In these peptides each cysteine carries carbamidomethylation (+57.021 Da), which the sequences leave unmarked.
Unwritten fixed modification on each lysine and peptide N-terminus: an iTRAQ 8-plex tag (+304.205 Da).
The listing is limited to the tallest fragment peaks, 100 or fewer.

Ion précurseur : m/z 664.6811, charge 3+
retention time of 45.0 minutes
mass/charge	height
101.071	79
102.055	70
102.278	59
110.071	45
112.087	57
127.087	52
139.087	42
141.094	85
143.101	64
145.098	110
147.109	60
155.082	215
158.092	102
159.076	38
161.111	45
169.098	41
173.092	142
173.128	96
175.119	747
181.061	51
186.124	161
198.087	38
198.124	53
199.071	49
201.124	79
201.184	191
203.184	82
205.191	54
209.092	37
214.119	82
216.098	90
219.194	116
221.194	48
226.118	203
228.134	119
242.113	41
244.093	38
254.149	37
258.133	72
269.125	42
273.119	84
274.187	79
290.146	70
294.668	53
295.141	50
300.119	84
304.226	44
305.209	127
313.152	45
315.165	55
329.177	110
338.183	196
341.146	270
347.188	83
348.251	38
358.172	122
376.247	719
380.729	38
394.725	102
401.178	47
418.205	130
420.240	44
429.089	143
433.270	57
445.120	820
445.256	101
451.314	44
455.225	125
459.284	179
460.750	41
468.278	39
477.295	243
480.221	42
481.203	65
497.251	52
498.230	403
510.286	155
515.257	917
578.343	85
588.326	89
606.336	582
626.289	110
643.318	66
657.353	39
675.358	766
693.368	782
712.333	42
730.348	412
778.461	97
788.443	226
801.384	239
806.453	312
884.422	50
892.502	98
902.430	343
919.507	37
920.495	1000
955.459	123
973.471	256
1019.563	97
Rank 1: ATESLNVATASQPGADR
Chance of being right: 99%
Other candidates: -
Mods: only the fixed ones; Elemental formula: C75[13C]7H138N25[15N]O31; Calculated monoisotopic mass: 1991.0227 Da; Matched intensity: 75%; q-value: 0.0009; Source protein: RB binding protein 6, ubiquitin ligase (Rbbp6, A0ABK0LEQ4); Neutral mass: 1991.021 Da; Stretches of unproven order: G14-A15
Marked peaks: 101.071 immonium Q, 102.055 immonium E, 112.087 immonium R-NH3, 127.087 internal PG-CO, 145.098 internal AT-CO, 155.082 internal PG, 158.092 y1-NH3, 159.076 internal AS, 173.092 internal AT, 173.128 internal SL-CO, 175.119 y1, 186.124 internal NV-CO, 198.087 internal SQ-H2O, 198.124 internal QP-CO, 201.124 internal SL, 214.119 internal NV, 216.098 internal SQ, 226.118 internal QP, 228.134 internal LN, 244.093 internal GAD, 258.133 y5++, 273.119 y2-NH3, 290.146 y2, 305.209 intact tag, 313.152 y6-H2O++, 315.165 internal SLN, 341.146 internal PGAD, 348.251 a1, 376.247 b1, 401.178 y4-NH3, 418.205 y4, 459.284 b2-H2O, 477.295 b2, 497.251 y5-H2O, 498.230 y5-NH3, 515.257 y5, 578.343 a3, 588.326 b3-H2O, 606.336 b3, 626.289 y6-NH3, 643.318 y6, 675.358 b4-H2O, 693.368 b4, 712.333 y7-H2O, 730.348 y7, 778.461 a5, 788.443 b5-H2O, 801.384 y8, 806.453 b5, 884.422 y9-H2O, 892.502 a6, 902.430 y9, 920.495 b6, 955.459 y10-H2O, 973.471 y10, 1019.563 b7

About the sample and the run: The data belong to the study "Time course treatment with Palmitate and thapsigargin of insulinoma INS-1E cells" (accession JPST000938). The biological source of the sample is Rattus rattus. Conditions of this sample: material: INS-1E insulinoma cells; strain: INS-1E. The digesting enzyme was trypsin. Setup: LTQ Orbitrap Velos, HCD.